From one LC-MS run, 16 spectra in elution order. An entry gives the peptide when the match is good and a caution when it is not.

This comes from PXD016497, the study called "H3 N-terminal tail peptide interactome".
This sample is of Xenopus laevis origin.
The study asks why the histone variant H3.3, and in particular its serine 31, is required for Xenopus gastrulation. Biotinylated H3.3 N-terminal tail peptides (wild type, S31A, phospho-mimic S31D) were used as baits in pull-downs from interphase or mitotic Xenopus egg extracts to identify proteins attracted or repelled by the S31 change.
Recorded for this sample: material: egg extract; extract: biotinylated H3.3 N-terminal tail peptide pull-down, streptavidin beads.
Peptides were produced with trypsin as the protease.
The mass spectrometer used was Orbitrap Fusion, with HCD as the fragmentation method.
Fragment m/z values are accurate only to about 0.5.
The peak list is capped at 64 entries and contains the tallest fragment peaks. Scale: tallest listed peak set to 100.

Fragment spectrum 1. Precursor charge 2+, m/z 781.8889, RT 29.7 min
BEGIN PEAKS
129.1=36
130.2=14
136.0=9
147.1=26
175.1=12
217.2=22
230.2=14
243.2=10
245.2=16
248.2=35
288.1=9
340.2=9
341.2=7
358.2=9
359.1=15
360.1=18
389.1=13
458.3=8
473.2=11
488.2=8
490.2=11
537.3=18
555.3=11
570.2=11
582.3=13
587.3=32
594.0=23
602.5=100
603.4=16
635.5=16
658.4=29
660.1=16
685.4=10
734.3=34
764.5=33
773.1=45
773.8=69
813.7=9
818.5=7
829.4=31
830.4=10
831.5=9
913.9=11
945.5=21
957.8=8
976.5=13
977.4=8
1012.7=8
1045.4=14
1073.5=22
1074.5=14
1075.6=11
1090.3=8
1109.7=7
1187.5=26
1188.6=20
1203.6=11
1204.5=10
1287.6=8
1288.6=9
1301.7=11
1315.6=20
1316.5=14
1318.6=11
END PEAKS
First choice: PFDARFPNQNQTK [99%]
Ions assigned: 147.1 is y1, 248.2 is y2, 490.2 is y4, 829.4 is y7, 976.5 is y8, 1203.6 is y10, 602.5 is y10++, 1318.6 is y11, 660.1 is y11++, 245.2 is b2, 360.1 is b3, 587.3 is b5, 734.3 is b6, 945.5 is b8, 1073.5 is b9, 537.3 is b9++, 1187.5 is b10, 1315.6 is b11, 658.4 is b11++, 129.1 is y1-H2O, 230.2 is y2-H2O, 358.2 is y3-H2O, 359.1 is y3-NH3, 570.2 is b5-NH3, 217.2 is a2, 1287.6 is a11, 473.2 is y4-NH3 or b8++, 773.1 is precursor-H2O++, 773.8 is precursor-NH3++, 830.4 is y7 iso1, 977.4 is y8 iso1, 1074.5 is b9 iso1, 1188.6 is b10 iso1, 1204.5 is y10 iso1, 1316.5 is b11 iso1

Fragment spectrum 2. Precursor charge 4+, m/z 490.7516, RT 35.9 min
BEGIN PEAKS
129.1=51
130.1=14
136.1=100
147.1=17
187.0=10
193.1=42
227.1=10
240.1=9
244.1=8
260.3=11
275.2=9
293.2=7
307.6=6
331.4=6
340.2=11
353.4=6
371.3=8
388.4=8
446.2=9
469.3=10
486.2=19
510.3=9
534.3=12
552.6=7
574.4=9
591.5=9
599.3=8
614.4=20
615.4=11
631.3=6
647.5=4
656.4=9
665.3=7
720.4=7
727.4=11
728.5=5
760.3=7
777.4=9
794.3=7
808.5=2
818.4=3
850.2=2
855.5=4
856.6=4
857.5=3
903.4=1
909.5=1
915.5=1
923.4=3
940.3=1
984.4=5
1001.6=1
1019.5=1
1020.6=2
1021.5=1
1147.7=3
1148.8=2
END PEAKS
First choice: KGYNANEYYEKLPELK picked at isotope +1 [98%]
Ions assigned: 147.1 is y1, 260.3 is y2, 486.2 is y4, 599.3 is y5, 727.4 is y6, 1019.5 is y8, 510.3 is y8++, 656.4 is y10++, 534.3 is b5, 940.3 is b8, 129.1 is y1-H2O, 371.3 is y3-H2O, 469.3 is y4-NH3, 647.5 is y10-H2O++, 446.2 is b4-NH3, 631.3 is b6-NH3, 760.3 is b7-NH3, 923.4 is b8-NH3, 136.1 is imm Y

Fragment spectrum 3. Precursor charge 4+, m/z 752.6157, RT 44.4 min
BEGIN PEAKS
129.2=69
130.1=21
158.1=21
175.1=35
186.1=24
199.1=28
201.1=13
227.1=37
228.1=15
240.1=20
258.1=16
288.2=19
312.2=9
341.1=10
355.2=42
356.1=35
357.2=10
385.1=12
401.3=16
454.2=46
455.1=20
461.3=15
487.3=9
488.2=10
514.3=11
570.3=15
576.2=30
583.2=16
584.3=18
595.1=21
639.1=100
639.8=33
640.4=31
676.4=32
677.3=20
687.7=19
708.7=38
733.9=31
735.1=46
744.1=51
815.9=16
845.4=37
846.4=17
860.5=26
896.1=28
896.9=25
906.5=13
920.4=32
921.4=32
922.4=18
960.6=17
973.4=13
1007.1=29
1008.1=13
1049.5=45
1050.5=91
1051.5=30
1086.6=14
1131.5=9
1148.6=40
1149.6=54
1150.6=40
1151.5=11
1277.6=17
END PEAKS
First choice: NASTIN[Deamidated]SGSQQQAQSMSSIIKPGDDWKK [25%]; else NASTINSGSQQ[Deamidated]QAQSMSSIIKPGDDWKK [20%]; else NASTINSGSQQQ[Deamidated]AQSMSSIIKPGDDWKK [20%]; else NASTINSGSQ[Deamidated]QQAQSMSSIIKPGDDWKK [15%]
These differ only in where the modification sits.
Ions assigned, assuming the first: 461.3 is y3, 576.2 is y4, 845.4 is y7, 973.4 is y8, 1086.6 is y9, 687.7 is y12++, 860.5 is y15++, 640.4 is y17+++, 1131.5 is y20++, 186.1 is b2, 487.3 is b5, 708.7 is b14++, 129.2 is y1-H2O, 258.1 is y2-NH3, 584.3 is b6-H2O, 158.1 is a2, 896.1 is y16++ or b18-H2O++, 846.4 is y7 iso1

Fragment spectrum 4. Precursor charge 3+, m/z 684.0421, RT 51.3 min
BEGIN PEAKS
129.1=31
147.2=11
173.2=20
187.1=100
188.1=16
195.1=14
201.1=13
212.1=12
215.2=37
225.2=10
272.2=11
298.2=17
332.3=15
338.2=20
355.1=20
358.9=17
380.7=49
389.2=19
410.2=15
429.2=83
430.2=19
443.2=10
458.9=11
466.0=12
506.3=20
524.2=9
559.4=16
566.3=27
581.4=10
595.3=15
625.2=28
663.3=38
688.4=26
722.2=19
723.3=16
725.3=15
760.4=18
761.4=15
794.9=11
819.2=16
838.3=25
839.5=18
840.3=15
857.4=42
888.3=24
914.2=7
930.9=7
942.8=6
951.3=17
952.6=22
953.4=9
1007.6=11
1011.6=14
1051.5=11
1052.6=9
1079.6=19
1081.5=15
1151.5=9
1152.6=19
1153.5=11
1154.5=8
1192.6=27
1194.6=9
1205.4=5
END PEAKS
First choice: KTYITDPPYIPPPPPQPK picked at isotope +1 [99%]
Ions assigned: 147.2 is y1, 566.3 is y5, 663.3 is y6, 332.3 is y6++, 760.4 is y7, 380.7 is y7++, 857.4 is y8, 429.2 is y8++, 506.3 is b4, 410.2 is b7++, 458.9 is b8++, 1079.6 is b9, 1192.6 is b10, 129.1 is y1-H2O, 212.1 is b2-H2O, 942.8 is b17-H2O++, 722.2 is b6 or y13++

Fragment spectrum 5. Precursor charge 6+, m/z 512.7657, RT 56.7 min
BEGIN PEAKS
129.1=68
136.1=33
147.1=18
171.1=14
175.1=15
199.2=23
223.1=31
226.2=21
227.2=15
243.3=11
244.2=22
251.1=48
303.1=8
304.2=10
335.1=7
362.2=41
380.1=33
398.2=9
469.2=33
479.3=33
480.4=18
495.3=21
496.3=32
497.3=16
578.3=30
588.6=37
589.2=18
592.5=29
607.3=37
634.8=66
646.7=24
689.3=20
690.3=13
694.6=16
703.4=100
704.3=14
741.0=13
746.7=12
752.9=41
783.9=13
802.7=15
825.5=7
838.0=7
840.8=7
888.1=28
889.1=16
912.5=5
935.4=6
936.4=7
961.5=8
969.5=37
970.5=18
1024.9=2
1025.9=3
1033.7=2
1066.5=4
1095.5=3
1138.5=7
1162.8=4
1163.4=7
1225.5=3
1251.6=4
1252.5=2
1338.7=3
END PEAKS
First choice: HIEVQILGDKYGNVVHLYERDCSVQR picked at isotope +1 [99%]
Ions assigned: 175.1 is y1, 303.1 is y2, 578.3 is y9++, 634.8 is y10++, 752.9 is y12++, 802.7 is y13++, 888.1 is y15++, 969.5 is y16++, 646.7 is y16+++, 1033.7 is y17++, 746.7 is y19+++, 251.1 is b2, 380.1 is b3, 479.3 is b4, 607.3 is b5, 304.2 is b5++, 783.9 is b14++, 1138.5 is y9-NH3, 1251.6 is y10-NH3, 362.2 is b3-H2O, 589.2 is b5-H2O, 1095.5 is b19-H2O++, 223.1 is a2, 592.5 is y15+++ or y5, 689.3 is y6-H2O or y17+++, 703.4 is y11++ or b6-NH3, 136.1 is imm Y, 1252.5 is y10-NH3 iso1

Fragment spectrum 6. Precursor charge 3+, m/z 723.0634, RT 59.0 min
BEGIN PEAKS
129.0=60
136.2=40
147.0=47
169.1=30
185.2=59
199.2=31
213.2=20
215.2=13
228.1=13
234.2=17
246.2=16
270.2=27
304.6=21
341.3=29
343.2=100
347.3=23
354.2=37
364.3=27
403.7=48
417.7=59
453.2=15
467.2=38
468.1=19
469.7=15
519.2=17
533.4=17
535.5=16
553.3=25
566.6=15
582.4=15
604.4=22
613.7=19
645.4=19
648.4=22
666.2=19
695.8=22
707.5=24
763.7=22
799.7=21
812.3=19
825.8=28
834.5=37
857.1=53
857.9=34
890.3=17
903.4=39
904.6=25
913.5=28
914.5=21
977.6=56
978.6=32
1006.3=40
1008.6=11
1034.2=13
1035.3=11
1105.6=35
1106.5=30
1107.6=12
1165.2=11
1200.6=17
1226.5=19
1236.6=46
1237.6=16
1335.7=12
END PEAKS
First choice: VLGAIGEATKHLDNLDTALSK picked at isotope +1 [99%]
Ions assigned: 147.0 is y1, 234.2 is y2, 347.3 is y3, 519.2 is y5, 1226.5 is y11, 613.7 is y11++, 857.1 is y16++, 913.5 is y17++, 977.6 is y19++, 1034.2 is y20++, 213.2 is b2, 270.2 is b3, 341.3 is b4, 129.0 is y1-H2O, 185.2 is a2

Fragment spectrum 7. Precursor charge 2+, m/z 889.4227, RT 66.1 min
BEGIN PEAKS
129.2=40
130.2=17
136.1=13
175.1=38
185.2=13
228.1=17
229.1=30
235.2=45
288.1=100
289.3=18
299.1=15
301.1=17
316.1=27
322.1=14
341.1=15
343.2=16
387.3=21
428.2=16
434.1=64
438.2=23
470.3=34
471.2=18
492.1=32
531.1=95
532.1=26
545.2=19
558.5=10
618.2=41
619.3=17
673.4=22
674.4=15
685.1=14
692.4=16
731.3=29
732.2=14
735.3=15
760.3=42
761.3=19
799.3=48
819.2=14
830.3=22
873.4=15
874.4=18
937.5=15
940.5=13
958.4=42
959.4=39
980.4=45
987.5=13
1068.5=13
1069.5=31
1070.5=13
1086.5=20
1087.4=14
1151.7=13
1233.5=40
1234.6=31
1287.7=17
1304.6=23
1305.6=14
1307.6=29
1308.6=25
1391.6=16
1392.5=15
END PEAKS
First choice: LDSASAFQGAVISPHYD [99%]
Ions assigned: 434.1 is y3, 531.1 is y4, 618.2 is y5, 731.3 is y6, 830.3 is y7, 958.4 is y9, 1086.5 is y10, 1233.5 is y11, 1304.6 is y12, 1391.6 is y13, 229.1 is b2, 316.1 is b3, 387.3 is b4, 545.2 is b6, 692.4 is b7, 299.1 is b3-NH3, 288.1 is a3, 136.1 is imm Y, 532.1 is y4 iso1, 619.3 is y5 iso1, 732.2 is y6 iso1, 1087.4 is y10 iso1, 1234.6 is y11 iso1, 1305.6 is y12 iso1, 1392.5 is y13 iso1

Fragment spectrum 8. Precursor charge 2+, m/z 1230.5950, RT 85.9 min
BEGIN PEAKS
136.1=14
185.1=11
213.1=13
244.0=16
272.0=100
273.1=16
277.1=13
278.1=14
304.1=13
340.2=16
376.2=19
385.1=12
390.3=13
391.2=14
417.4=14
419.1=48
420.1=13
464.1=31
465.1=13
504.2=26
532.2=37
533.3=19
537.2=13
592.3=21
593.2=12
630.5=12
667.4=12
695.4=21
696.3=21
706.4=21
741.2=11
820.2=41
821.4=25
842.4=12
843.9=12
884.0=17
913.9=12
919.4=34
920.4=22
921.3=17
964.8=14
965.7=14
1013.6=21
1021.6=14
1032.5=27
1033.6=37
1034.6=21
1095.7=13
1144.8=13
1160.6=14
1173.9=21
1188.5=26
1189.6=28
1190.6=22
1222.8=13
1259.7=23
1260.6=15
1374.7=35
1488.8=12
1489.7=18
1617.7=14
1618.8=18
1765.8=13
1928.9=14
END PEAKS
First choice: DGVFLYFEDN[Deamidated]AGVIVNNKGEMK [50%]; else DGVFLYFEDNAGVIVN[Deamidated]NKGEMK [45%]
These differ only in where the modification sits.
Ions assigned, assuming the first: 278.1 is y2, 464.1 is y4, 592.3 is y5, 706.4 is y6, 820.2 is y7, 919.4 is y8, 1032.5 is y9, 1188.5 is y11, 1259.7 is y12, 630.5 is y12++, 1374.7 is y13, 1489.7 is y14, 1618.8 is y15, 1765.8 is y16, 1928.9 is y17, 1021.6 is y18++, 1144.8 is y20++, 272.0 is b3, 419.1 is b4, 532.2 is b5, 695.4 is b6, 842.4 is b7, 244.0 is a3, 391.2 is a4, 504.2 is a5, 667.4 is a6, 136.1 is imm Y, 420.1 is b4 iso1, 821.4 is y7 iso1, 920.4 is y8 iso1, 1260.6 is y12 iso1

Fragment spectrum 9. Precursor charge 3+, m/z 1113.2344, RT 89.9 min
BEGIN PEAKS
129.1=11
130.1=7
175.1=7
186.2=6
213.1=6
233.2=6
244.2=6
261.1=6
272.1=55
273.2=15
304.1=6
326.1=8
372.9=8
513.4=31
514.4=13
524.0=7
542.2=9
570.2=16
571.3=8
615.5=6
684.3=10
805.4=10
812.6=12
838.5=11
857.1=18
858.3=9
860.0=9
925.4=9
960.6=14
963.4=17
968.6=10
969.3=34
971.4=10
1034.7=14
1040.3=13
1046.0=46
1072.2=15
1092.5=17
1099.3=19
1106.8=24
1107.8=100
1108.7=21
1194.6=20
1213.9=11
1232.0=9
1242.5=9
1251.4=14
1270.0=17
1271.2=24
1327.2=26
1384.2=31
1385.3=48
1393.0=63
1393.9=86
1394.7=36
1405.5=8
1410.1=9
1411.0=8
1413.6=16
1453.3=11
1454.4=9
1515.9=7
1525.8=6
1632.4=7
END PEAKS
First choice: SDTEHNNNNIEEEVRTLFVSGLPIDIKPR picked at isotope +1 [90%]
Ions assigned: 272.1 is y2, 513.4 is y4, 838.5 is y7, 1194.6 is y11, 1099.3 is y19++, 1270.0 is y22++, 1327.2 is y23++, 1384.2 is y24++, 969.3 is y25+++, 1046.0 is y27+++, 304.1 is b3, 570.2 is b5, 684.3 is b6, 1072.2 is b18++, 1251.4 is b11-NH3, 542.2 is a5, 514.4 is y4 iso1

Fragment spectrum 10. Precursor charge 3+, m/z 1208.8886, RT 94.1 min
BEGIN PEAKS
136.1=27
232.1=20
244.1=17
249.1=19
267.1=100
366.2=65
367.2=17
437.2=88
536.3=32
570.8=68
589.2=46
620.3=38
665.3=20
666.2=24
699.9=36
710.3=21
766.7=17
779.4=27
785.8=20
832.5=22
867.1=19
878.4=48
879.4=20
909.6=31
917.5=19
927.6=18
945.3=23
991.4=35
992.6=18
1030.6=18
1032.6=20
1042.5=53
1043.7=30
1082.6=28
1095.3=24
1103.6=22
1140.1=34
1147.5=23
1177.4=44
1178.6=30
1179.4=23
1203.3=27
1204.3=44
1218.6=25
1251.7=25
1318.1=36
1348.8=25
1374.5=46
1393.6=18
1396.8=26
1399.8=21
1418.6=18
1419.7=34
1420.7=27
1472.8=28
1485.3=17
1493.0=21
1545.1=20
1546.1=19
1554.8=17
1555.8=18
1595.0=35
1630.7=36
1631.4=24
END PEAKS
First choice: HYGQAQELDPTNMTYITNQAAVYFEQADYNK picked at isotope +1 [30%]
Ions assigned: 1177.4 is y9, 589.2 is y9++, 1418.6 is y12, 927.6 is b8, 1042.5 is b9, 1103.6 is b19++, 1396.8 is y24-H2O++, 1030.6 is b18-H2O++, 136.1 is imm Y

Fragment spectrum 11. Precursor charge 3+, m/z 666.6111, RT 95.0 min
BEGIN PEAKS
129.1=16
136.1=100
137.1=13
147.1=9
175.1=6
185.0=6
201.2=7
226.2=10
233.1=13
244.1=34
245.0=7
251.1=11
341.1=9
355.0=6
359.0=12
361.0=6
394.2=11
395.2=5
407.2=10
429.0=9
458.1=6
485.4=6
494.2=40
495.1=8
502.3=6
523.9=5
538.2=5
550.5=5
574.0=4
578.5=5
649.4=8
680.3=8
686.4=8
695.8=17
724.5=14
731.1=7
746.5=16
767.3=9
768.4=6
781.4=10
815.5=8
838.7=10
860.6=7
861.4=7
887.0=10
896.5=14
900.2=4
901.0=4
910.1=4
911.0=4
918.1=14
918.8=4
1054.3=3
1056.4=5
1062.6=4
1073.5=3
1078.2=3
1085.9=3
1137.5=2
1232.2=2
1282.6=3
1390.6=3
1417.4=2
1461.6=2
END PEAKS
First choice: YDDITPEDIMSAAMYPK with a calcium ion in place of two protons (+37.947 Da) (unlocalised) [90%]
Ions assigned: 147.1 is y1, 244.1 is y2, 407.2 is y3, 538.2 is y4, 680.3 is y6, 341.1 is y6++, 767.3 is y7, 1390.6 is y12, 695.8 is y12++, 746.5 is y13++, 860.6 is y15++, 918.1 is y16++, 394.2 is b3, 494.2 is b8++, 129.1 is y1-H2O, 226.2 is y2-H2O, 686.4 is b12-H2O++, 251.1 is a2, 136.1 is imm Y

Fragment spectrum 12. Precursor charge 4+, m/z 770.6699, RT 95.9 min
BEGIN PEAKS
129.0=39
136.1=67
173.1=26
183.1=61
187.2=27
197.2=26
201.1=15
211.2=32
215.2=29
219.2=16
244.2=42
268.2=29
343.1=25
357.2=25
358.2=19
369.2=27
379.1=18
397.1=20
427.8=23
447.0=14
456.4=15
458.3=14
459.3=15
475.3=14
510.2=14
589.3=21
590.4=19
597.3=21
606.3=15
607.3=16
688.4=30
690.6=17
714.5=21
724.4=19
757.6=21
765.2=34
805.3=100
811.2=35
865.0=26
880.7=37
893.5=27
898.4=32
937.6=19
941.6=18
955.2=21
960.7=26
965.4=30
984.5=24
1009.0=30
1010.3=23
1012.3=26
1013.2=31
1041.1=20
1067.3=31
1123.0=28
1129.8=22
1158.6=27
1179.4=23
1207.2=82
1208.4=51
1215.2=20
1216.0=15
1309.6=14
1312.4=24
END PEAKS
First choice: ITAAVPLPALDGSIFTKEDLQSTLLDGHR picked at isotope +1 [90%]
Ions assigned: 369.2 is y3, 597.3 is y5, 811.2 is y7, 898.4 is y8, 880.7 is y15++, 1009.0 is y18++, 1123.0 is y20++, 1158.6 is y21++, 1207.2 is y22++, 805.3 is y22+++, 1312.4 is y24++, 215.2 is b2, 357.2 is b4, 456.4 is b5, 197.2 is b2-H2O, 268.2 is b3-H2O, 187.2 is a2

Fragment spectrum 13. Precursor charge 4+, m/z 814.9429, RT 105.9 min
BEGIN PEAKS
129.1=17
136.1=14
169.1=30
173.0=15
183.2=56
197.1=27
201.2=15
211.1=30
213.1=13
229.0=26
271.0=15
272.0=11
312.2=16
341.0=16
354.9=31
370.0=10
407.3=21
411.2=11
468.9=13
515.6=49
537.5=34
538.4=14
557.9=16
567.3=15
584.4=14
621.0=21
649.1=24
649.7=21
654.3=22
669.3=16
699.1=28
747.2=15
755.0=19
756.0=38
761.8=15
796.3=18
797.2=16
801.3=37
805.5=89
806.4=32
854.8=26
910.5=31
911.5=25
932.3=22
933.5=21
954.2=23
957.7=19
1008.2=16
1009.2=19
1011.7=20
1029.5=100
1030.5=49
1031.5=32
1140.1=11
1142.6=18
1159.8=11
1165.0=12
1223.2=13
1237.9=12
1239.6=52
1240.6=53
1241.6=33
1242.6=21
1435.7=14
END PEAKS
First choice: KYTHLVDVGQVGVNVPIPVPLPMFSFTGSR picked at isotope +2 [99%]
Ions assigned: 567.3 is y5, 654.3 is y6, 801.3 is y7, 932.3 is y8, 1029.5 is y9, 1142.6 is y10, 1239.6 is y11, 1435.7 is y13, 1008.2 is y19++, 197.1 is b3++, 1240.6 is b11, 621.0 is b11++, 756.0 is b14++, 805.5 is b15++, 537.5 is b15+++, 910.5 is b17++, 796.3 is b15-H2O++, 699.1 is b13++ or b20-H2O+++, 136.1 is imm Y, 1030.5 is y9 iso1, 1241.6 is b11 iso1

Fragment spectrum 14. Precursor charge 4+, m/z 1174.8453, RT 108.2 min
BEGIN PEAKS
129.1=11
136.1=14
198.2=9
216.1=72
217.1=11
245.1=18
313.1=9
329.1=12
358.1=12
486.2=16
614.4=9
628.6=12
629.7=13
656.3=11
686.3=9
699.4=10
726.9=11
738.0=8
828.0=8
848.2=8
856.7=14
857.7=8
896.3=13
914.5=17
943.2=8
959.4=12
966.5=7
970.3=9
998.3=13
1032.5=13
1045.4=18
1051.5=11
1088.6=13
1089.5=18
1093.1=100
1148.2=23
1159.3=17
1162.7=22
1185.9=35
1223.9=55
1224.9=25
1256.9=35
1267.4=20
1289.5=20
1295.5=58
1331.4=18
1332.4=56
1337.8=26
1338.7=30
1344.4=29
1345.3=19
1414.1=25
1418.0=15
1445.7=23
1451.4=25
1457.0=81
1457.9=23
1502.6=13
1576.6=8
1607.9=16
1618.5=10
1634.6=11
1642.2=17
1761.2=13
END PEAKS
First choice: TNIPFLQNVLNNNQFLHGTVDTQFIDENPDLFNLRPVQN[Deamidated]R [45%]; else TNIPFLQNVLNNNQFLHGTVDTQFIDENPDLFNLRPVQ[Deamidated]NR [30%]; else TNIPFLQNVLNNNQFLHGTVDTQFIDEN[Deamidated]PDLFNLRPVQNR [5%]
These differ only in where the modification sits.
Ions assigned, assuming the first: 614.4 is y5, 629.7 is y10++, 914.5 is y15++, 1159.3 is y19++, 1414.1 is y24++, 1607.9 is y27++, 1223.9 is y31+++, 1295.5 is y33+++, 1337.8 is y34+++, 1457.0 is y37+++, 216.1 is b2, 329.1 is b3, 686.3 is b6, 848.2 is y14-H2O++, 198.2 is b2-H2O

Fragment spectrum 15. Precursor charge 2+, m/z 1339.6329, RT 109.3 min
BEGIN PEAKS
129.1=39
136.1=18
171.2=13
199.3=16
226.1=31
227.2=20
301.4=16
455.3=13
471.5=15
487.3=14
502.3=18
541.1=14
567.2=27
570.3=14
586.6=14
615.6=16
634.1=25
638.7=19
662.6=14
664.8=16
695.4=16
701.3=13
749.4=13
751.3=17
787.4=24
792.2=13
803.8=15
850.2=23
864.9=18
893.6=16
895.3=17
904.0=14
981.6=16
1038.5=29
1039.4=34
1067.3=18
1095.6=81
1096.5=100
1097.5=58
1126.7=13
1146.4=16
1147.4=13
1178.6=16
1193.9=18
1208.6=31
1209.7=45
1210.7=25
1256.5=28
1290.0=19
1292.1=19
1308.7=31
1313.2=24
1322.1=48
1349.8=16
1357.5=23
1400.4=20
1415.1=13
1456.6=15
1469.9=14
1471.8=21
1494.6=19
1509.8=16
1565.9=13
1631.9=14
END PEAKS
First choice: ITTDEWGENYFLIGPYFENNVR picked at isotope +1 [75%]
Ions assigned: 502.3 is y4, 1038.5 is y8, 1095.6 is y9, 1208.6 is y10, 1322.1 is y11, 1631.9 is y13, 1209.7 is b10, 1469.9 is b12, 1565.9 is b13-NH3, 136.1 is imm Y, 1210.7 is b10 iso1

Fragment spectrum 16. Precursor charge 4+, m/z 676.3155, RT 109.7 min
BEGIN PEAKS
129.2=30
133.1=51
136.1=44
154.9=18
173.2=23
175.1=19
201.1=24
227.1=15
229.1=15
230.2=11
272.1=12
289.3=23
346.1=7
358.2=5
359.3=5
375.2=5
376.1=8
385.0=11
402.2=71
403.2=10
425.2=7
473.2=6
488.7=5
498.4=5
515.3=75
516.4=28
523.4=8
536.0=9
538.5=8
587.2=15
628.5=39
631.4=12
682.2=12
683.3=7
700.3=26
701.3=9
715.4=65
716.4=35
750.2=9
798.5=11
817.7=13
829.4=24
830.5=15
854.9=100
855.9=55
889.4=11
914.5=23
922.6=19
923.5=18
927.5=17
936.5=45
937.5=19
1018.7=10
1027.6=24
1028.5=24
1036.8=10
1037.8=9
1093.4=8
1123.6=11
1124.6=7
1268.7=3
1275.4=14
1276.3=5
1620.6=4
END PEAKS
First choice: CCTKPESERMPCTEDYLSLILNR picked at isotope +1 [99%]
Ions assigned: 175.1 is y1, 289.3 is y2, 402.2 is y3, 515.3 is y4, 628.5 is y5, 715.4 is y6, 358.2 is y6++, 375.2 is b7++, 798.5 is b14++, 272.1 is y2-NH3, 1028.5 is b18-H2O++, 136.1 is imm Y, 403.2 is y3 iso1, 516.4 is y4 iso1, 716.4 is y6 iso1